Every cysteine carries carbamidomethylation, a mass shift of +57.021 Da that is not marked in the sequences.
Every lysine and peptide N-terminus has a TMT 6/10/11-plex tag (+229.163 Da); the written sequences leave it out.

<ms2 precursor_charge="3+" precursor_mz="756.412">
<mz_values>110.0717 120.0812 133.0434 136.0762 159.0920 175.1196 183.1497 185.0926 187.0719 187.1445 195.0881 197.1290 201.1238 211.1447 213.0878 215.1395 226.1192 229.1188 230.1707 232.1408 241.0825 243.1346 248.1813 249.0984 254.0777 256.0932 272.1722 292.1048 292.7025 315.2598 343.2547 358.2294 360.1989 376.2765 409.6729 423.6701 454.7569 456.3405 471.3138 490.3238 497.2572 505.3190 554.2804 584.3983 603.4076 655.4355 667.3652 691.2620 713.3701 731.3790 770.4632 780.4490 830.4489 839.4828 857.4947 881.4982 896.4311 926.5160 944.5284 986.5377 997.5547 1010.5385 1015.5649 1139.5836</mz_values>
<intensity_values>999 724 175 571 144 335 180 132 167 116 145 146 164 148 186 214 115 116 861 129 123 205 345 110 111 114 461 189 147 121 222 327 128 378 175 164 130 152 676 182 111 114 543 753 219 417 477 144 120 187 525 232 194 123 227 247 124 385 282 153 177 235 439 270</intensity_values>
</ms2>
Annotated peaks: 175.12 y1, 232.14 y2, 360.20 y3, 497.26 y4, 554.28 y5, 667.37 y6, 780.45 y7, 881.50 y8, 1010.54 y9, 1139.58 y10, 358.23 b1, 471.31 b2, 584.40 b3, 655.44 b4, 770.46 b5, 857.49 b6, 944.53 b7, 1015.56 b8, 839.48 b6-H2O, 926.52 b7-H2O, 997.55 b8-H2O, 187.07 internal AN[Deamidated], 187.14 internal TI-CO, 195.09 internal GH, 197.13 internal TI-H2O, 215.14 internal TI, 243.13 internal LE, 110.07 immonium H, 230.17 whole tag
Candidates, best first:
1. QLLAN[Deamidated]SSALEETILGHQGR - 0.99
Elemental formula: C94[13C]4H164N27[15N]O33 | Monoisotopic mass: 2266.2120 Da | Backbone bonds with an ion: 18 of 18 | Taxon: Mus musculus | Measured neutral mass: 2266.214 Da

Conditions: The sample was obtained from Mus musculus. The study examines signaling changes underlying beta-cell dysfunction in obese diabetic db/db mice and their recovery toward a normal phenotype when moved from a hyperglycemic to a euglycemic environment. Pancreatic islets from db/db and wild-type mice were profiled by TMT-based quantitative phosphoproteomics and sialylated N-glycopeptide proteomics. Conditions of this sample: strain: C57BL/6J; material: pancreatic islets.